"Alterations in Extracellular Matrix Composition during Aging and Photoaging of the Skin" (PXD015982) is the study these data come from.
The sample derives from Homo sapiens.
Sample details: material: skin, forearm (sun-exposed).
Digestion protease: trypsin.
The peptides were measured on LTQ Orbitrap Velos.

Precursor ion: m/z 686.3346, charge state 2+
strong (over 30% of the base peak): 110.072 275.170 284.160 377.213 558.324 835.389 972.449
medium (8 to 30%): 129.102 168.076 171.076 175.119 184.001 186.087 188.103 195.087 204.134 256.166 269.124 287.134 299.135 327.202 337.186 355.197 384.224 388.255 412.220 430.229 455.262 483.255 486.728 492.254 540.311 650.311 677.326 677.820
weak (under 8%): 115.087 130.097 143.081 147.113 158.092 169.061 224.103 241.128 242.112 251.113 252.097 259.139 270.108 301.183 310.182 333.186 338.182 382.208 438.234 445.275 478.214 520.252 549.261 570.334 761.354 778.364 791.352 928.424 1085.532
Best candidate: QGTIHGQTGDTTR
Posterior probability: 99%
PTMs: none; Error: +0.6 ppm; Bonds covered: 9 of 12; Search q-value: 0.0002; Observed mass: 1370.655 Da
Interpreted peaks: 110.072 -> imm H, 835.389 -> y8, 377.213 -> y3, 972.449 -> y9, 486.728 -> y9++, 175.119 -> y1, 269.124 -> b3-H2O, 677.820 -> prec-NH3++, 650.311 -> y6, 186.087 -> b2, 287.134 -> b3, 195.087 -> int. HG, 677.326 -> prec-H2O++, 168.076 -> b2-H2O, 259.139 -> a3, 520.252 -> b5-NH3, 158.092 -> a2, 270.108 -> b3-NH3, 778.364 -> y7, 1085.532 -> y10, 549.261 -> y5, 382.208 -> b4-H2O, 478.214 -> y9-NH3++, 169.061 -> b2-NH3